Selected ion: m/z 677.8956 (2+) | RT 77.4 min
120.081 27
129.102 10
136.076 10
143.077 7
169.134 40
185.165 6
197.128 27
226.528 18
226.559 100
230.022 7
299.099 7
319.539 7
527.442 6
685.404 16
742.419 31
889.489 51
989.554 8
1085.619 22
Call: VGIPVFGPSALAAR
Confidence: high
Alternatives: none close
Precursor error: -0.2 ppm | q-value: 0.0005 | Protein match: ATP-grasp domain-containing protein (FOMPIDRAFT_50734, S8EG10) | Order not shown by the fragments: V1-I3, P4-V5, P8-R14
Identified fragments: y7 (685.404), y8 (742.419), y9 (889.489), y11 (1085.619), a2 (129.102), imm F (120.081)

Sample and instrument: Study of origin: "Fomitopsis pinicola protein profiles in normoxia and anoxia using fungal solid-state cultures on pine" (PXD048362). Sample: Fomitopsis pinicola. Digestion: trypsin. Instrument = Orbitrap Exploris 480.